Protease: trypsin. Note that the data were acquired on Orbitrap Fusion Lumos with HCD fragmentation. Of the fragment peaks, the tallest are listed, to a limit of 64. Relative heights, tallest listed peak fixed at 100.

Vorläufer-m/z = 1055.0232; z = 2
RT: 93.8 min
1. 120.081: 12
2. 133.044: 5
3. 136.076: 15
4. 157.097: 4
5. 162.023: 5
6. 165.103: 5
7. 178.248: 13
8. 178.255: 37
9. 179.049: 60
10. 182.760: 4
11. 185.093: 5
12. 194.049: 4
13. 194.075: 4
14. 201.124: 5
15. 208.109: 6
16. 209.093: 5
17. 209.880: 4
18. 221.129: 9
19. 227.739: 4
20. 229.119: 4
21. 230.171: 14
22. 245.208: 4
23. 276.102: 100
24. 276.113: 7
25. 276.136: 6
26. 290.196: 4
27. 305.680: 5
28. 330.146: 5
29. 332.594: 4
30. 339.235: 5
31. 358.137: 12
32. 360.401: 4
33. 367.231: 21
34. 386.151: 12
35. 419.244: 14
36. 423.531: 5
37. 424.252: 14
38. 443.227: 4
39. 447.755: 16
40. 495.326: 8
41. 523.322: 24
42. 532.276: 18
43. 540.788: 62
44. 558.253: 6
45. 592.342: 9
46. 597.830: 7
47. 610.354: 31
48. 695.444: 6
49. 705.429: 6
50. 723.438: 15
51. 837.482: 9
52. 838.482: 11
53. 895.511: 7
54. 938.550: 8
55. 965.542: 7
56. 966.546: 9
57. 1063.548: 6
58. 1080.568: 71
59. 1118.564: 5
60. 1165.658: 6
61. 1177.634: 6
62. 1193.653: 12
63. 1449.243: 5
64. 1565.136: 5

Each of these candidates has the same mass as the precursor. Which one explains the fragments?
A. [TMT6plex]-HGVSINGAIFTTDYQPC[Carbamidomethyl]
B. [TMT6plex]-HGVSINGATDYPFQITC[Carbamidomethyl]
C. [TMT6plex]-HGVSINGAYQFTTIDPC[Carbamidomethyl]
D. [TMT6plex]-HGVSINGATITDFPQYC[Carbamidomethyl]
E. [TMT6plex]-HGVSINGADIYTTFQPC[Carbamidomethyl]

E, i.e. [TMT6plex]-HGVSINGADIYTTFQPC[Carbamidomethyl]. b and y ions with a match: 9 for A, 8 for B, 9 for C, 8 for D and 12 for E.

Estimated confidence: very strong, 99%
Ions assigned:
* 179.049 = y(1)
* 276.102 = y(2)
* 367.231 = b(1)
* 424.252 = b(2)
* 523.322 = b(3)
* 610.354 = b(4)
* 723.438 = b(5)
* 837.482 = b(6)
* 965.542 = b(8)
* 1080.568 = b(9)
* 540.788 = b(9)++
* 1193.653 = b(10)
* 386.151 = y(3)-H2O
* 592.342 = b(4)-H2O
* 705.429 = b(5)-H2O
* 1063.548 = b(9)-NH3
* 532.276 = b(9)-NH3++
* 339.235 = a(1)
* 495.326 = a(3)
* 695.444 = a(5)
* 1165.658 = a(10)
* 157.097 = internal-GV
* 201.124 = internal-SI
* 229.119 = internal-DI
* 276.136 = internal-FQ
* 358.137 = internal-NGAD
* 120.081 = imm F
* 133.044 = imm C(cam)
* 136.076 = imm Y
* 230.171 = cleaved tag
* 966.546 = b(8) iso1